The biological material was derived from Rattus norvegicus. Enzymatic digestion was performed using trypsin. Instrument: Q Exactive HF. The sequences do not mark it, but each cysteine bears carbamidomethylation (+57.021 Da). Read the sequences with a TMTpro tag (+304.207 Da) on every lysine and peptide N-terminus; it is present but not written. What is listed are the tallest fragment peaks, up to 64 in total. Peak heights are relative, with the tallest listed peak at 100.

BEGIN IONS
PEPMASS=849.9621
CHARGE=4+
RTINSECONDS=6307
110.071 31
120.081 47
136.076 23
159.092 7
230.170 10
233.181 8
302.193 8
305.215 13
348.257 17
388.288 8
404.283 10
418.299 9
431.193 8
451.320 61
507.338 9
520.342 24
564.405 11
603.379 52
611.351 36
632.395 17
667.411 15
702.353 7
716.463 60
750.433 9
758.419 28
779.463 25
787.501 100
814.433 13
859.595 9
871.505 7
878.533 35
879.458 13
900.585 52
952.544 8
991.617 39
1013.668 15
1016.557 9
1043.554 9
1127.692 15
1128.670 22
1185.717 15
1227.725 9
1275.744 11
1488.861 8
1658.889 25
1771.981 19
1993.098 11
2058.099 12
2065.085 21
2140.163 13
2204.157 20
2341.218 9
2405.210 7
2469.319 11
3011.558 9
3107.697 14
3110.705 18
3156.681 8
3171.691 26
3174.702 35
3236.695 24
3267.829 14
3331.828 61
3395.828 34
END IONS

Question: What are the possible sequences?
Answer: LVDFVIHFM(+15.99)EEIDKEISEM(+15.99)K
Certainty: confident, 99%

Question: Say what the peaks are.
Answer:
451.320  y1+
120.081  imm F
991.617  b6+
878.533  b5+
110.071  imm H
779.463  b4+
1128.670  b7+
632.395  b3+
814.433  y4+
305.215  cleaved tag
2058.099  y12-CH4SO+
1275.744  b8+
750.433  y4-CH4SO+
418.299  b1+
1488.861  y7+

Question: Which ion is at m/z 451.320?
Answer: The signal at m/z 451.320 is annotated y1+: the last residue (K), charge 1+.

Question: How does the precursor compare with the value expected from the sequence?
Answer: A theoretical m/z of 849.9617 puts the error at +0.4 ppm.